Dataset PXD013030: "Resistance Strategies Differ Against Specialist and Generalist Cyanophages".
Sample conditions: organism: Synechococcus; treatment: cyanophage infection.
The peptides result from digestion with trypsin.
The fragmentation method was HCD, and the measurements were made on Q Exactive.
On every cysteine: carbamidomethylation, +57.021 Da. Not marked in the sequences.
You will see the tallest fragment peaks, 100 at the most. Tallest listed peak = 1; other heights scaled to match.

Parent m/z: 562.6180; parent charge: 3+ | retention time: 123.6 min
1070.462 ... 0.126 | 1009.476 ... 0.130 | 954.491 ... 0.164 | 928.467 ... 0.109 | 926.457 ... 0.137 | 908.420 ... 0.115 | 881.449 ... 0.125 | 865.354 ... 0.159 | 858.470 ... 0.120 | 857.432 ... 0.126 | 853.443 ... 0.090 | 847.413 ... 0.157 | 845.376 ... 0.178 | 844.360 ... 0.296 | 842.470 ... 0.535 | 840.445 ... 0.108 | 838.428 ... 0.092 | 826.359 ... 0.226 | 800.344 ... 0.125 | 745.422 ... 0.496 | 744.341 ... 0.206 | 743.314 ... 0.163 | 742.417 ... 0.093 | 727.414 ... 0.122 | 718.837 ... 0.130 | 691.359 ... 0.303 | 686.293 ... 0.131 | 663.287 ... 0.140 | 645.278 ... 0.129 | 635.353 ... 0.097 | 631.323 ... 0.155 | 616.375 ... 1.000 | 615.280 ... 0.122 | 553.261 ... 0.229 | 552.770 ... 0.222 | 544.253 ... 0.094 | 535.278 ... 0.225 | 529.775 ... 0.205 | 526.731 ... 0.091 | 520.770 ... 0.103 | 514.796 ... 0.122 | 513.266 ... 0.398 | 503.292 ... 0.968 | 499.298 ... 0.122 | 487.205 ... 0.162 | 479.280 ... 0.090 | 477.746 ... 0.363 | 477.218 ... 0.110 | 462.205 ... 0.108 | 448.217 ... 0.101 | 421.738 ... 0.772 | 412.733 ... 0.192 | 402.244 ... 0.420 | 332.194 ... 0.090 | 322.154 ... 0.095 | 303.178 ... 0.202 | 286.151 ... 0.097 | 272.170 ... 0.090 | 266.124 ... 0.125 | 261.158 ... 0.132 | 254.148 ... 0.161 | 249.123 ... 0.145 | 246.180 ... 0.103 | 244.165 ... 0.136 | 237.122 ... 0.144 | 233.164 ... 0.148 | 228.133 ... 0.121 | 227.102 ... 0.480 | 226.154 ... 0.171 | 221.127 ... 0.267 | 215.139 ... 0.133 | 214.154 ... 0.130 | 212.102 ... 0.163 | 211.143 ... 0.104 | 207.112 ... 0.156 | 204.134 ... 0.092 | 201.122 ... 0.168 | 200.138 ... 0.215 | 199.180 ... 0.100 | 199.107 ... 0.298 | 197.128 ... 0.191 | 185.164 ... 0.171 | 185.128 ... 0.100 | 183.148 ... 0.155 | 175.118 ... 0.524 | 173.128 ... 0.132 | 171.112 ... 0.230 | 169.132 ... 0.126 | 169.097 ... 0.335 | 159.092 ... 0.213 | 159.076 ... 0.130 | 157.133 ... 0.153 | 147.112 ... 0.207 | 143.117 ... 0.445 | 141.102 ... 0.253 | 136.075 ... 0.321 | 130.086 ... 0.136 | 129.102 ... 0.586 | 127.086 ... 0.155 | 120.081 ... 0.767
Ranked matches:
1. WYHQAGTPELTVQR	99%
Modified residues: none
Formula: C76H112N22O22
Calculated monoisotopic mass: 1684.8322 Da
Share of listed intensity explained: 34%
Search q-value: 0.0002
Marked peaks:
- 136.08: immonium Y
- 159.09: immonium W
- 175.12: y1
- 286.15: y2-NH3
- 303.18: y2
- 322.15: a2
- 402.24: y3
- 412.73: y7-H2O(2+)
- 421.74: y7(2+)
- 462.21: b8-H2O(2+)
- 487.21: b3
- 503.29: y4
- 526.73: b9-H2O(2+)
- 616.38: y5
- 686.29: b5
- 727.41: y6-H2O
- 743.31: b6
- 745.42: y6
- 826.36: b7-H2O
- 842.47: y7
- 844.36: b7
- 1070.46: b9